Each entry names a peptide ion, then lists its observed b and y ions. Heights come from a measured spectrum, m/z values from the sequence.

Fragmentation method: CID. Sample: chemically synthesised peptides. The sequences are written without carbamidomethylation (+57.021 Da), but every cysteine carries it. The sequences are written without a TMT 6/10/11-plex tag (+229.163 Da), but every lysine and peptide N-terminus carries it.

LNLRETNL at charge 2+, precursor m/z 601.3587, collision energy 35
-----
343.254 : 30% <b1>
363.745 : 40% <b4^2+>
428.266 : 30% <b5^2+>
457.297 : 60% <b2>
478.790 : 20% <b6^2+>
535.811 : 100% <b7^2+>
570.381 : 60% <b3>
632.336 : 10% <y5>
745.420 : 20% <y6>
859.463 : 70% <y7>
-----

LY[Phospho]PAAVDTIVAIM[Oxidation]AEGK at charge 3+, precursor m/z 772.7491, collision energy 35
-----
317.192 : 3% <y4^2+>
343.254 : 14% <b1>
376.276 : 82% <y1>
390.710 : 3% <y5^2+>
433.297 : 75% <y2>
447.252 : 5% <y6^2+>
482.770 : 3% <y7^2+>
532.305 : 15% <y8^2+>
562.340 : 57% <y3>
586.284 : 13% <b2>
633.377 : 52% <y4>
639.370 : 4% <y10^2+>
683.337 : 12% <b3>
696.884 : 4% <y11^2+>
746.418 : 53% <y12^2+>
754.374 : 100% <b4>
780.412 : 26% <y5>
817.455 : 4% <y14^2+>
825.411 : 9% <b5>
865.982 : 5% <y15^2+>
893.496 : 21% <y6>
924.479 : 11% <b6>
964.534 : 19% <y7>
987.496 : 3% <y16^2+>
1039.506 : 8% <b7>
1063.602 : 14% <y8>
1140.554 : 5% <b8>
1176.686 : 2% <y9>
1253.638 : 9% <b9>
1277.734 : 1% <y10>
1352.706 : 26% <b10>
1423.744 : 8% <b11>
1536.828 : 12% <b12>
-----

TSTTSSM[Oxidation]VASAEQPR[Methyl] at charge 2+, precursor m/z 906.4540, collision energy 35
-----
286.187 : 22% <y2>
331.218 : 27% <b1>
414.246 : 86% <y3>
418.250 : 35% <b2>
519.298 : 37% <b3>
543.289 : 18% <y4>
614.326 : 32% <y5>
620.345 : 55% <b4>
647.309 : 1% <y12^2+>
697.833 : 6% <y13^2+>
701.358 : 66% <y6>
707.377 : 40% <b5>
741.349 : 5% <y14^2+>
772.395 : 83% <y7>
794.409 : 55% <b6>
871.463 : 42% <y8>
941.445 : 33% <b7>
1018.499 : 17% <y9>
1040.513 : 55% <b8>
1105.531 : 25% <y10>
1111.550 : 68% <b9>
1192.563 : 39% <y11>
1198.582 : 24% <b10>
1269.619 : 19% <b11>
1293.610 : 33% <y12>
1394.658 : 16% <y13>
1398.662 : 100% <b12>
1481.690 : 20% <y14>
1526.721 : 56% <b13>
1623.773 : 6% <b14>
-----

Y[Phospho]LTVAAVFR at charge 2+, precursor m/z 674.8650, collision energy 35
-----
322.187 : 30% <y2>
331.703 : 2% <y6^2+>
421.256 : 30% <y3>
473.200 : 39% <b1>
492.293 : 53% <y4>
563.330 : 84% <y5>
586.284 : 24% <b2>
662.398 : 29% <y6>
687.332 : 17% <b3>
763.446 : 35% <y7>
786.400 : 44% <b4>
857.437 : 89% <b5>
876.530 : 45% <y8>
928.474 : 100% <b6>
1027.543 : 86% <b7>
1174.611 : 44% <b8>
-----

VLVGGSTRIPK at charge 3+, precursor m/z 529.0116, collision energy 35
-----
188.642 : 2% <y1^2+>
237.168 : 8% <y2^2+>
293.710 : 1% <y3^2+>
329.239 : 23% <b1>
376.276 : 20% <y1>
442.323 : 26% <b2>
465.800 : 1% <y6^2+>
473.328 : 100% <y2>
494.311 : 4% <y7^2+>
500.311 : 44% <b8^2+>
522.822 : 29% <y8^2+>
541.391 : 19% <b3>
556.853 : 12% <b9^2+>
572.356 : 18% <y9^2+>
586.413 : 20% <y3>
598.413 : 8% <b4>
605.379 : 2% <b10^2+>
628.898 : 51% <y10^2+>
655.434 : 11% <b5>
742.514 : 11% <y4>
843.561 : 6% <y5>
987.615 : 1% <y7>
1044.636 : 4% <y8>
1143.705 : 1% <y9>
-----

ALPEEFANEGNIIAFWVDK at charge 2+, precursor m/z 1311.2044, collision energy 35
-----
376.276 : 30% <y1>
414.291 : 44% <b2>
491.303 : 29% <y2>
511.344 : 1% <b3>
590.371 : 27% <y3>
640.387 : 27% <b4>
760.919 : 1% <y11^2+>
769.429 : 53% <b5>
776.450 : 87% <y4>
817.941 : 1% <y12^2+>
916.498 : 40% <b6>
923.519 : 60% <y5>
987.535 : 42% <b7>
994.556 : 100% <y6>
1056.036 : 2% <y16^2+>
1101.578 : 36% <b8>
1104.562 : 10% <y17^2+>
1107.640 : 62% <y7>
1161.104 : 9% <y18^2+>
1220.724 : 21% <y8>
1230.620 : 68% <b9>
1287.642 : 13% <b10>
1334.767 : 10% <y9>
1391.788 : 57% <y10>
1401.685 : 36% <b11>
1514.769 : 42% <b12>
1520.831 : 21% <y11>
1627.853 : 47% <b13>
1634.874 : 27% <y12>
1698.890 : 29% <b14>
1705.911 : 18% <y13>
1845.958 : 25% <b15>
1852.979 : 18% <y14>
1982.022 : 8% <y15>
-----

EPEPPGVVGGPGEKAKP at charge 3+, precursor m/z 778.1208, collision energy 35
-----
359.213 : 19% <b1>
451.315 : 6% <y4^2+>
456.266 : 1% <b2>
473.328 : 2% <y2>
544.366 : 5% <y3>
585.308 : 28% <b3>
592.874 : 9% <y7^2+>
621.385 : 6% <y8^2+>
649.895 : 13% <y9^2+>
682.361 : 3% <b4>
699.429 : 9% <y10^2+>
748.964 : 2% <y11^2+>
826.001 : 8% <y13^2+>
836.435 : 3% <b6>
874.527 : 100% <y14^2+>
894.998 : 5% <b14^2+>
901.624 : 3% <y4>
930.517 : 11% <b15^2+>
935.504 : 7% <b7>
939.048 : 5% <y15^2+>
987.575 : 38% <y16^2+>
1030.666 : 7% <y5>
1034.572 : 5% <b8>
1087.688 : 12% <y6>
1091.593 : 3% <b9>
1148.615 : 4% <b10>
1184.740 : 3% <y7>
1241.762 : 3% <y8>
1298.783 : 5% <y9>
1397.852 : 2% <y10>
1431.732 : 1% <b13>
-----

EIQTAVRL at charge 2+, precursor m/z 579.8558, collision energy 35
-----
229.658 : 21% <y4^2+>
288.203 : 4% <y2>
344.211 : 1% <y6^2+>
359.213 : 46% <b1>
387.271 : 9% <y3>
400.753 : 3% <y7^2+>
458.309 : 10% <y4>
472.297 : 28% <b2>
514.309 : 100% <b7^2+>
559.356 : 18% <y5>
600.355 : 28% <b3>
687.415 : 34% <y6>
701.403 : 30% <b4>
772.440 : 79% <b5>
800.499 : 58% <y7>
871.509 : 54% <b6>
-----

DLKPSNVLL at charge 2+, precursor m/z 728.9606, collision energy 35
-----
345.197 : 9% <b1>
458.281 : 2% <b2>
500.324 : 2% <y7^2+>
557.337 : 56% <b6^2+>
606.871 : 95% <b7^2+>
642.382 : 5% <y6>
663.413 : 100% <b8^2+>
815.539 : 13% <b3>
999.624 : 4% <b5>
1112.724 : 8% <y8>
1113.667 : 5% <b6>
-----

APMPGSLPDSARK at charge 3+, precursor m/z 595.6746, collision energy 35
-----
188.642 : 2% <y1^2+>
301.207 : 48% <b1>
302.211 : 11% <y3^2+>
345.727 : 100% <y4^2+>
376.276 : 14% <y1>
451.766 : 16% <y6^2+>
508.309 : 5% <y7^2+>
529.301 : 20% <b3>
532.377 : 2% <y2>
551.825 : 5% <y8^2+>
580.335 : 9% <y9^2+>
628.862 : 84% <y10^2+>
683.375 : 2% <b5>
690.446 : 7% <y4>
705.374 : 2% <b12^2+>
770.407 : 14% <b6>
883.491 : 16% <b7>
902.526 : 11% <y6>
1095.571 : 25% <b9>
1256.716 : 5% <y10>
-----

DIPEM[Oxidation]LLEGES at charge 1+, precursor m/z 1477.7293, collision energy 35
-----
458.281 : 25% <b2>
555.334 : 4% <b3>
647.325 : 2% <y6>
684.377 : 41% <b4>
831.412 : 18% <b5>
944.496 : 31% <b6>
1020.455 : 29% <y9>
1057.580 : 46% <b7>
1133.539 : 15% <y10>
1186.623 : 98% <b8>
1243.644 : 19% <b9>
1372.687 : 100% <b10>
-----